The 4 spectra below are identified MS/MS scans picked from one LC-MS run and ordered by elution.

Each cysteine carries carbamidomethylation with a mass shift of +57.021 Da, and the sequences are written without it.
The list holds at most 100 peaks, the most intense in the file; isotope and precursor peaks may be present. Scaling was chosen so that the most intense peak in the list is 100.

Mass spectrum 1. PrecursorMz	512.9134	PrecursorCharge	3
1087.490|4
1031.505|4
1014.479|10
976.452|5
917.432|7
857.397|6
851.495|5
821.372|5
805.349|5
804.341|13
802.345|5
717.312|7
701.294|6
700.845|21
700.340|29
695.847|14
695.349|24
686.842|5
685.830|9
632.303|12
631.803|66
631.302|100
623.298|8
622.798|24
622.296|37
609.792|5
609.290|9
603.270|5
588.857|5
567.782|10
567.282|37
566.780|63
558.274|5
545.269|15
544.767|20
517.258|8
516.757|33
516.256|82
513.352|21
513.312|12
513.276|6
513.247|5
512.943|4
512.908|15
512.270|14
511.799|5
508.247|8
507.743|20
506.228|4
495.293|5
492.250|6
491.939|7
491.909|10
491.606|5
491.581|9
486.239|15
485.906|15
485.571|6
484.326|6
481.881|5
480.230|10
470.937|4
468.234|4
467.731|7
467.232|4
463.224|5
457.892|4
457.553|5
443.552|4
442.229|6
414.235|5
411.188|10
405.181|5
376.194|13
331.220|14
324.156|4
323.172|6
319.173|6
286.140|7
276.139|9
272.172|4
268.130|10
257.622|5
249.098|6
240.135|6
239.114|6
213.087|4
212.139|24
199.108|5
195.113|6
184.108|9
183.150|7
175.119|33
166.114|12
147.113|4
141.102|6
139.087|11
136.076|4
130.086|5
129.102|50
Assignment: M(+15.99)KETPLSNCERR
Certainty: 0.99
Other candidates: nothing close
Marked peaks: [(166.114, "y2++"), (175.119, "y1"), (199.108, "internal TP"), (212.139, "b2-CH4SO"), (276.139, "b2"), (331.220, "y2"), (405.181, "b3"), (411.188, "y6++"), (442.229, "b4-CH4SO"), (467.731, "y7++"), (468.234, "y7++ isotope"), (491.581, "prec-CH4SO+++"), (506.228, "b4"), (507.743, "y8-NH3++"), (508.247, "y8-NH3++ isotope"), (516.256, "y8++"), (516.757, "y8++ isotope"), (517.258, "y8++ 2nd isotope"), (566.780, "y9++"), (567.282, "y9++ isotope"), (567.782, "y9++ 2nd isotope"), (622.296, "y10-H2O++"), (622.798, "y10-H2O++ isotope"), (623.298, "y10-H2O++ 2nd isotope"), (631.302, "y10++"), (631.803, "y10++ isotope"), (632.303, "y10++ 2nd isotope"), (686.842, "y11-NH3++"), (695.349, "y11++"), (695.847, "y11++ isotope"), (701.294, "internal PLSNCE"), (717.312, "y5-NH3"), (804.341, "y6-NH3"), (805.349, "y6-NH3 isotope"), (821.372, "y6"), (917.432, "b8"), (1014.479, "y8-NH3"), (1031.505, "y8")]

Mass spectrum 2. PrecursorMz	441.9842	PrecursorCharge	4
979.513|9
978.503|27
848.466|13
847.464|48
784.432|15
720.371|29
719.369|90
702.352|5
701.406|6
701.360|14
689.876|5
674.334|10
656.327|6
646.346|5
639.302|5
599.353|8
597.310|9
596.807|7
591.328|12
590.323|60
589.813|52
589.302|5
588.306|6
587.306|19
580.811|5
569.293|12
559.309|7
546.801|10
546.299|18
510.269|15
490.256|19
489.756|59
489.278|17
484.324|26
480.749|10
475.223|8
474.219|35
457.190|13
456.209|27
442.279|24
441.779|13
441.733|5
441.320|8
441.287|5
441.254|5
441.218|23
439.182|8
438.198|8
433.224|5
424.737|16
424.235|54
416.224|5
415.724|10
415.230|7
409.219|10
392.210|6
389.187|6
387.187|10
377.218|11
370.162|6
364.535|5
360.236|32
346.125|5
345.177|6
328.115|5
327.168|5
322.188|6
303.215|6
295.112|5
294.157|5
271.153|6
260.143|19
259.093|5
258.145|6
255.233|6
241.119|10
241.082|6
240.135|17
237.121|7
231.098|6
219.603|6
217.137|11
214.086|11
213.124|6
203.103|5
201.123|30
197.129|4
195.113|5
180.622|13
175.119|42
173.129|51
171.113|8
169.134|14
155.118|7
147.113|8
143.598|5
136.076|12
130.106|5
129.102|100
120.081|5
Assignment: KEESISLMKETEGKR
Certainty: 0.99
Other candidates: nothing close
Marked peaks: [(143.598, "y2-NH3++"), (173.129, "internal SI-CO"), (175.119, "y1"), (180.622, "y3++"), (201.123, "internal SI"), (203.103, "internal ET-CO"), (231.098, "internal ET"), (240.135, "b2-H2O"), (241.082, "internal EE-H2O"), (241.119, "b2-NH3"), (258.145, "b2"), (259.093, "internal EE"), (260.143, "internal MK"), (294.157, "b5++"), (303.215, "y2"), (328.115, "internal EES-H2O"), (346.125, "internal EES"), (360.236, "y3"), (364.535, "y9+++"), (370.162, "b3-NH3"), (387.187, "b3"), (389.187, "internal MKE"), (415.230, "y7-H2O++"), (415.724, "y7-NH3++"), (416.224, "y7-NH3++ isotope"), (424.235, "y7++"), (424.737, "y7++ isotope"), (456.209, "b4-H2O"), (457.190, "b4-NH3"), (474.219, "b4"), (475.223, "b4 isotope"), (480.749, "y8-H2O++"), (489.278, "y4"), (489.756, "y8++"), (490.256, "y8++ isotope"), (546.299, "y9++"), (546.801, "y9++ isotope"), (559.309, "a5"), (569.293, "b5-H2O"), (580.811, "y10-H2O++"), (587.306, "b5"), (588.306, "b5 isotope"), (589.813, "y10++"), (590.323, "y5"), (591.328, "y5 isotope"), (646.346, "a6"), (656.327, "b6-H2O"), (674.334, "b6"), (689.876, "y12++"), (701.360, "y6-H2O"), (719.369, "y6"), (720.371, "y6 isotope"), (847.464, "y7"), (848.466, "y7 isotope"), (978.503, "y8"), (979.513, "y8 isotope")]

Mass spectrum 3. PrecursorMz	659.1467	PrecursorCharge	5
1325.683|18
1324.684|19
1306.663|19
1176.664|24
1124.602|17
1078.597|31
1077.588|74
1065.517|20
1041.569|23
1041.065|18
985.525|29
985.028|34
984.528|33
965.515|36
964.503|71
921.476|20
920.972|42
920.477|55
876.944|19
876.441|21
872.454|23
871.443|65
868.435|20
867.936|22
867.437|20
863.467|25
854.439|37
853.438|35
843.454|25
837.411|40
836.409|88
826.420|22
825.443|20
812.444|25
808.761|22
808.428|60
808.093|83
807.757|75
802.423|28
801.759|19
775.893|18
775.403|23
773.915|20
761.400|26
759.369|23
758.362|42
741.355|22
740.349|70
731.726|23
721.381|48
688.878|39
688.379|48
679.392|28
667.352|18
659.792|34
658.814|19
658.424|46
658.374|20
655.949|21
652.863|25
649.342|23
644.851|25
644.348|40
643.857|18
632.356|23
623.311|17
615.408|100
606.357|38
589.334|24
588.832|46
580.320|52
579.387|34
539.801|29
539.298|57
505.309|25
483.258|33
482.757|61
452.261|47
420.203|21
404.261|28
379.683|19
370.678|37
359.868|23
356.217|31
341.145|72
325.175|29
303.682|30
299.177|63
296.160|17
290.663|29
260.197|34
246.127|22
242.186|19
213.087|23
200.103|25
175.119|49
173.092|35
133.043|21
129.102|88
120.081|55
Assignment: EALRQCLPDQLKDTTFAQVLKDDTTTKR
Certainty: 0.99
Other candidates: nothing close
Marked peaks: [(120.081, "imm(F)"), (133.043, "imm(C(cam))"), (173.092, "a2"), (175.119, "y1"), (200.103, "internal AQ"), (213.087, "internal PD"), (242.186, "internal LK"), (290.663, "b5-H2O++"), (296.160, "b3-H2O"), (303.682, "y5++"), (341.145, "internal PDQ"), (359.868, "y9+++"), (370.678, "b6-H2O++"), (379.683, "b6++"), (404.261, "y3"), (452.261, "b4-H2O"), (482.757, "y8++"), (483.258, "y8++ isotope"), (505.309, "y4"), (539.298, "y9++"), (539.801, "y9++ isotope"), (580.320, "b5-H2O"), (588.832, "y10++"), (589.334, "y10++ isotope"), (606.357, "y5"), (643.857, "y11-H2O++"), (644.348, "y11-NH3++"), (644.851, "y11-NH3++ isotope"), (652.863, "y11++"), (688.379, "y12++"), (688.878, "y12++ isotope"), (721.381, "y6"), (740.349, "b6-H2O"), (741.355, "b6-H2O isotope"), (758.362, "b6"), (759.369, "b6 isotope"), (775.403, "y20+++"), (775.893, "b13-NH3++"), (807.757, "y21+++"), (808.093, "y21+++ isotope"), (808.428, "y21+++ 2nd isotope"), (808.761, "y21+++ 3rd isotope"), (812.444, "y14++"), (836.409, "y7"), (837.411, "y7 isotope"), (843.454, "a7"), (853.438, "b7-H2O"), (854.439, "y15-NH3++"), (871.443, "b7"), (876.441, "b15-H2O++"), (876.944, "b15-H2O++ isotope"), (920.477, "y16++"), (920.972, "y16++ isotope"), (921.476, "y16++ 2nd isotope"), (964.503, "y8"), (965.515, "y8 isotope"), (984.528, "y17++"), (985.028, "y17++ isotope"), (985.525, "y17++ 2nd isotope"), (1041.065, "y18++"), (1041.569, "y18++ isotope"), (1065.517, "b9-H2O"), (1077.588, "y9"), (1078.597, "y9 isotope"), (1176.664, "y10"), (1306.663, "b11-H2O")]

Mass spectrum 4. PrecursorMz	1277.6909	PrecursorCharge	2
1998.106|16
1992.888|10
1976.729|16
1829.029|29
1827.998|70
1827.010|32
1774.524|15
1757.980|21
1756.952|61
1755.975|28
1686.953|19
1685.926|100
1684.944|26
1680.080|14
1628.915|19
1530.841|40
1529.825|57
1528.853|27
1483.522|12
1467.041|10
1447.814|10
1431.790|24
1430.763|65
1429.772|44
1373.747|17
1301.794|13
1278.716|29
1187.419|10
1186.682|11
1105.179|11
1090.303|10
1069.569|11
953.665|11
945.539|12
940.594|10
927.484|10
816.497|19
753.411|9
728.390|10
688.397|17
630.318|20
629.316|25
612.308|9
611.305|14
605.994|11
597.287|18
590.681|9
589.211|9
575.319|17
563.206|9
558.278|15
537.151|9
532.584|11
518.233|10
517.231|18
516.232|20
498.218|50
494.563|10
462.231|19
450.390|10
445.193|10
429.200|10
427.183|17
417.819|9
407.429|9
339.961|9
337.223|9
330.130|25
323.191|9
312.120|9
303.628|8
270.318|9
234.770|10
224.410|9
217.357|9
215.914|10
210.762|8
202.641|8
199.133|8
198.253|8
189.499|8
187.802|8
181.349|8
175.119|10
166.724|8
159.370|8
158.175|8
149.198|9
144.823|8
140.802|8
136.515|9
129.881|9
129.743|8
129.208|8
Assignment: LSVEEAVAAGVVGGEIQEKLLSAER
Certainty: 0.99
Other candidates: nothing close
Marked peaks: [(175.119, "y1"), (312.120, "internal EEA-H2O"), (330.130, "internal EEA"), (429.200, "internal VEEA"), (445.193, "internal SVEE"), (462.231, "y4"), (558.278, "b5"), (575.319, "y5"), (611.305, "b6-H2O"), (612.308, "b6-H2O isotope"), (629.316, "b6"), (630.318, "b6 isotope"), (688.397, "y6"), (728.390, "b7"), (816.497, "y7"), (927.484, "b10"), (945.539, "y8"), (1186.682, "y10"), (1429.772, "y13"), (1430.763, "y13 isotope"), (1528.853, "y14"), (1684.944, "y16"), (1755.975, "y17"), (1827.010, "y18"), (1827.998, "y18 isotope")]

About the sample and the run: The sample under study is from Homo sapiens. Conditions of this sample: clinical group: histologically normal; time: fetal; material: ovary; extract: basic reversed-phase peptide fractionation; method: basic reversed-phase fractionation, LTQ Orbitrap Elite; fraction: 19. The proteins had been digested by trypsin. Acquired with HCD fragmentation.